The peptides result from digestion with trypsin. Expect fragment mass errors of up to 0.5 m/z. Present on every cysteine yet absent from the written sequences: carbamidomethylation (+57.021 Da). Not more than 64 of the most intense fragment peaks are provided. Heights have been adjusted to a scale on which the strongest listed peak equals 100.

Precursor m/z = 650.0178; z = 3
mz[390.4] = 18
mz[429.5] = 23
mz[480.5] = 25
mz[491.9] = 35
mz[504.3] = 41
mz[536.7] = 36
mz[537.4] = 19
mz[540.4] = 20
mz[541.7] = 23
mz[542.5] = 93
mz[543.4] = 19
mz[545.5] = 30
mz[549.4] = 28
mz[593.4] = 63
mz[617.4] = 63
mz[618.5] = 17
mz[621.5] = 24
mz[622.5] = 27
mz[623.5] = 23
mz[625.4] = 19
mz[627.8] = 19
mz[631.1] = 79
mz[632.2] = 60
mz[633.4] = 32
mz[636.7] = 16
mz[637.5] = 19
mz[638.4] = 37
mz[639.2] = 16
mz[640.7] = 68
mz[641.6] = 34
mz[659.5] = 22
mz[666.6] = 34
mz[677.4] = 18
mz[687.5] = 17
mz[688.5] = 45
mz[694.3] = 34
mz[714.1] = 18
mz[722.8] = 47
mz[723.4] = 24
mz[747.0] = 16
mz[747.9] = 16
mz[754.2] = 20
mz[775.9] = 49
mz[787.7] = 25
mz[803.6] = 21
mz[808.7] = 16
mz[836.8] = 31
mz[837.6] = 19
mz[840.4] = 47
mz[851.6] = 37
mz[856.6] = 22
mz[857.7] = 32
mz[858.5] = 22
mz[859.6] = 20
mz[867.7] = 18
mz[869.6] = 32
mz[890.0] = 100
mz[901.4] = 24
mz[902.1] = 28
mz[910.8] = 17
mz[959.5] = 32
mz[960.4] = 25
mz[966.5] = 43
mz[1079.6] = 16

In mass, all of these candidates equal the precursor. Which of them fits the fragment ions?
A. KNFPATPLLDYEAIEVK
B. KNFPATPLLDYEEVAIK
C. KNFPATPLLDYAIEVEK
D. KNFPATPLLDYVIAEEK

Answer: C
Counting the matched b and y ions gives 14 for A, 13 for B, 19 for C and 14 for D.

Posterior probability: 99%
Ions assigned: 390.4 b3 | 491.9 b9++ | 504.3 y4 | 549.4 b10++ | 617.4 y5 | 618.5 y5 13C | 631.1 b11++ | 659.5 b6 | 666.6 b12++ | 688.5 y6 | 714.1 b13-H2O++ | 787.7 b14++ | 836.8 b15++ | 851.6 y7 | 869.6 b8 | 910.8 y16++ | 966.5 y8 | 1079.6 y9